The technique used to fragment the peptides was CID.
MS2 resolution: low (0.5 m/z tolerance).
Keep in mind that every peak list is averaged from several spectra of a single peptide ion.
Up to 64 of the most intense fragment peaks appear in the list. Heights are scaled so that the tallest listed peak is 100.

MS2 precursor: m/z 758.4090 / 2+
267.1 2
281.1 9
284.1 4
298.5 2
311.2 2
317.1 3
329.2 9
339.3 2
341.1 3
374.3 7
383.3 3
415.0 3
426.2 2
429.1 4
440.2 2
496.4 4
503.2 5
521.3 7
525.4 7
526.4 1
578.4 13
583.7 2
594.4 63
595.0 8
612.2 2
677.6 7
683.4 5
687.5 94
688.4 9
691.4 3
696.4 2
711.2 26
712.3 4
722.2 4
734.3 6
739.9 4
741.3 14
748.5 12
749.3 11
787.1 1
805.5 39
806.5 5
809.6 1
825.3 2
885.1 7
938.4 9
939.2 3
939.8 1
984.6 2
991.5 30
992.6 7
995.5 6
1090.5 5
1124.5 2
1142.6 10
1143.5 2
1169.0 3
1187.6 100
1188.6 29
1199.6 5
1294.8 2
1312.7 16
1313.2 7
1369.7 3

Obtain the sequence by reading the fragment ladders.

A neutral mass of 1514.803 Da follows from the precursor at m/z 758.4090 with charge 2+.

y series (read from the C-terminus; start 19.018, water plus a proton):
y? 317.1: +298.1 = an unresolved gap
y? 374.3: +57.2 = G
y? 521.3: +147.0 = F
y? 578.4: +57.1 = G
y? 691.4: +113.0 = L/I
y? 748.5: +57.1 = G
y? 805.5: +57.0 = G
y? 991.5: +186.0 = W
y? 1090.5: +99.0 = V
y? 1187.6: +97.1 = P
Intact peptide (MH+) less the final y ion: 328.2 = an unresolved gap

For the b series, read from the N-terminus and start from a proton (1.007):
b? 329.2: +328.2 = an unresolved gap
b? 426.2: +97.0 = P
b? 525.4: +99.2 = V
b? 711.2: +185.8 = W
b? 938.4: +227.2 = a gap that fits A + R, or K/Q + V, or L/I + N (order open)
b? 995.5: +57.1 = G
b? 1142.6: +147.1 = F
b? 1199.6: +57.0 = G
b? 1312.7: +113.1 = L/I
b? 1369.7: +57.0 = G
Remaining mass between the last b ion and MH+ - H2O: 128.1 = K/Q

Sequence with mass gaps: <328.2>PVWGGLGFGLG(K/Q). L = Leu or Ile.

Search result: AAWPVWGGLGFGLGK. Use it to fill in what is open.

AAW weighs 328.154, for the gap of 328.2.
Its calculated mass is 1514.803 Da, and the precursor gives 1514.803.

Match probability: 99%
Assignments:
| m/z | ion |
|---|---|
| 311.2 | b3-H2O |
| 317.1 | y3 |
| 329.2 | b3 |
| 374.3 | y4 |
| 426.2 | b4 |
| 496.4 | y10++ |
| 521.3 | y5 |
| 525.4 | b5 |
| 526.4 | b5 iso1 |
| 578.4 | y6 |
| 594.4 | y12++ |
| 683.4 | a6 |
| 687.5 | y13++ |
| 691.4 | y7 |
| 711.2 | b6 |
| 712.3 | b6 iso1 |
| 748.5 | y8 |
| 805.5 | y9 |
| 806.5 | y9 iso1 |
| 938.4 | b9 |
| 991.5 | y10 |
| 992.6 | y10 iso1 |
| 995.5 | b10 |
| 1090.5 | y11 |
| 1142.6 | b11 |
| 1143.5 | b11 iso1 |
| 1187.6 | y12 |
| 1188.6 | y12 iso1 |
| 1199.6 | b12 |
| 1312.7 | b13 |
| 1369.7 | b14 |